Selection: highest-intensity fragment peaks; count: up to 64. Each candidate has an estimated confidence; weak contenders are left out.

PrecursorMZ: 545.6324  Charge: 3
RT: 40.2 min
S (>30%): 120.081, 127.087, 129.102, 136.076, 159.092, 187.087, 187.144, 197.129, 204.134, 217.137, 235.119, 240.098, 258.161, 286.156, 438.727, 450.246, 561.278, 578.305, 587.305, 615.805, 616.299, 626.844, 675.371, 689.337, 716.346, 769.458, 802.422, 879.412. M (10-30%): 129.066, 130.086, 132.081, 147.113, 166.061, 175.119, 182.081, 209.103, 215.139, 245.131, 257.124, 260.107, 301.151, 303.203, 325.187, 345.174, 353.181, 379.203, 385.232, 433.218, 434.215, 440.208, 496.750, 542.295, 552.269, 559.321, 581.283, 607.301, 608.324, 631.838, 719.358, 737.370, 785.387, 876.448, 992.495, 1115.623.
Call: VWPHAQFPLQQVGK
Certainty: very strong, 99%
Mods: none
Calculated monoisotopic mass: 1633.8729 Da
Precursor error: +1.5 ppm
Explained intensity: 29%
Cleavages seen: 9 of 13
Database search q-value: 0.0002
Species: Psylliodes chrysocephalus
Order taken from the database: V1-W2, A5-Q6, P8-L9
Peak identities: imm F 120.081, y(1)-H2O 129.102, y(1)-NH3 130.086, y(1) 147.113, imm W 159.092, y(2) 204.134, a(2) 258.161, b(2) 286.156, y(3) 303.203, y(7)^2 385.232, internal PHAQ 434.215, y(5)-NH3 542.295, y(5) 559.321, internal PHAQF 581.283, y(11)^2 626.844, y(12)^2 675.371, b(6) 719.358, y(7) 769.458, y(10) 1115.623

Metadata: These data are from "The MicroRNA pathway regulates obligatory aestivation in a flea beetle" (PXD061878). Taxon: Psylliodes chrysocephalus. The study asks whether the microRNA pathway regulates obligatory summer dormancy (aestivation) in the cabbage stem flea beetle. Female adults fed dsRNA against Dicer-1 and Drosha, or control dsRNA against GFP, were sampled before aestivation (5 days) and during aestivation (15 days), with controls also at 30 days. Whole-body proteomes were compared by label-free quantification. Conditions of this sample: material: whole body, adult females (pool of 4). Digestion of the proteins employed trypsin. Spectra were recorded on Q Exactive using HCD fragmentation.